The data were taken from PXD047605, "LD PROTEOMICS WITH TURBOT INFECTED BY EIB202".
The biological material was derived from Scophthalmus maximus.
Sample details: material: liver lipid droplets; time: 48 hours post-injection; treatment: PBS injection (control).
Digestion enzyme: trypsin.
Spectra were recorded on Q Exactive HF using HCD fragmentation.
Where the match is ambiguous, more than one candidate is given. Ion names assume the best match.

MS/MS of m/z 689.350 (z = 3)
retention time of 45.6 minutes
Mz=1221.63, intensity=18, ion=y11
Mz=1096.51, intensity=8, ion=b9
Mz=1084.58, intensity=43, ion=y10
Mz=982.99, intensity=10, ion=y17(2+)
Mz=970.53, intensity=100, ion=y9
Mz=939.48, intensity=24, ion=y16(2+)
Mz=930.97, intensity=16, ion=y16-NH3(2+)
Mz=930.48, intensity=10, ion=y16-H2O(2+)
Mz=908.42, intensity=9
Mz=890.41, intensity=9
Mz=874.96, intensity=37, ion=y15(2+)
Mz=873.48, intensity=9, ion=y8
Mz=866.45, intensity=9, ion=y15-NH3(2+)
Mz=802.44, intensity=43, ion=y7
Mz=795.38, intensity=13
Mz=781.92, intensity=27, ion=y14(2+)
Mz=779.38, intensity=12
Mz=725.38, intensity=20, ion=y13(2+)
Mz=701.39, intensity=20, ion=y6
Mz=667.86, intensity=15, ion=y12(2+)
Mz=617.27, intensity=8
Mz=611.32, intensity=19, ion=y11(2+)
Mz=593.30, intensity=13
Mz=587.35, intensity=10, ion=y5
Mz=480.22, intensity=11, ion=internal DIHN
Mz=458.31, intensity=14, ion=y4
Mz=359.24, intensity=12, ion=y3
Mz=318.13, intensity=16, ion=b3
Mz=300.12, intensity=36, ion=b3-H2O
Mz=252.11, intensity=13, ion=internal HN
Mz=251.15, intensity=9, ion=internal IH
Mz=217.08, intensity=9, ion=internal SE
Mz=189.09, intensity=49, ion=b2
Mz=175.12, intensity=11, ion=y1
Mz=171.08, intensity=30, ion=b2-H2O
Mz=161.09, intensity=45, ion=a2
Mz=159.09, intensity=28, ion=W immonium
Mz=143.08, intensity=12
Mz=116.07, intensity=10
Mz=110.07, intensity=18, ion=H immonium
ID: TSEWLDIHNPATNEVIAR (almost certain)
Formula: C90H140N26O30 | Intensity explained: 90% | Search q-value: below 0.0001